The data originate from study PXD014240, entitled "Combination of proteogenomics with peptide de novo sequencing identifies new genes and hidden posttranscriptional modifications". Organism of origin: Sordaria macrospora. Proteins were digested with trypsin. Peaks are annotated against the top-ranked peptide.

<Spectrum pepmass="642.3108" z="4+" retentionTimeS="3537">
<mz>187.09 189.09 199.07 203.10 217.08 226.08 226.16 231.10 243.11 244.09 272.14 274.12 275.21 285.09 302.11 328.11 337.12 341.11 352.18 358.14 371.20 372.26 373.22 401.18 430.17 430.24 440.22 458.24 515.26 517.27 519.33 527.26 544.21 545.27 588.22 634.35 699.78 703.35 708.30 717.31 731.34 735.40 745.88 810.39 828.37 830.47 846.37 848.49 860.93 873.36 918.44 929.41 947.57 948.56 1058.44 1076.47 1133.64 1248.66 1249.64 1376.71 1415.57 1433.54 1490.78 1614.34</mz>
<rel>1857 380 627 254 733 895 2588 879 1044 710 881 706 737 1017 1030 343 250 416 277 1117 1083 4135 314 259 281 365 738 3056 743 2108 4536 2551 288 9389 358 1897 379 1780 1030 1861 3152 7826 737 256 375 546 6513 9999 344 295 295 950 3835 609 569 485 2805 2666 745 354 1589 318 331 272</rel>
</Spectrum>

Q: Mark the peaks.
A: y2 = 275.21, y3 = 372.26, y4 = 519.33, y5 = 634.35, y6 = 735.40, y7 = 848.49, y8 = 947.57, y9 = 1133.64, y10 = 1248.66, y11 = 1376.71, y12 = 1490.78, y12^2 = 745.88, y13^2 = 810.39, y14^2 = 860.93, y15^2 = 918.44, b2 = 272.14, b3 = 371.20, b4 = 458.24, b5 = 545.27, b6 = 731.34, b7 = 846.37, b9 = 1076.47, b12^2 = 717.31, y7-H2O = 830.47, b4-H2O = 440.22, b5-H2O = 527.26, b7-H2O = 828.37, b8-H2O = 929.41, b9-H2O = 1058.44, b12-H2O = 1415.57, b12-H2O^2 = 708.30, a4 = 430.24, a5 = 517.27, a6 = 703.35, int(DT-CO) = 189.09, int(DT-H2O) = 199.07, int(TE-CO) = 203.10, int(DT) = 217.08, int(EN-H2O) = 226.08, int(PK) = 226.16, int(TE) = 231.10, int(NQ) = 243.11, int(EN) = 244.09, int(SW) = 274.12, int(WD) = 302.11, int(NQD) = 358.14, int(FPK) = 373.22, int(DWV) = 401.18, int(QDW) = 430.17

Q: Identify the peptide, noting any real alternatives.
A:
* RDVSSWDTENQDWVITDFPKK - very strong

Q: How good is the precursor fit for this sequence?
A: Expected m/z 642.3107; deviation +0.2 ppm.

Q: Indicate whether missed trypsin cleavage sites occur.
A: Yes; the enzyme missed 2, after R1 and K20.

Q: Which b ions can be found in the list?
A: b2, b3, b4, b5, b6, b7, b9 and b12.

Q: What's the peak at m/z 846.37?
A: Peak at m/z 846.37, assigned b7: the first 7 residues (RDVSSWD), charge 1+.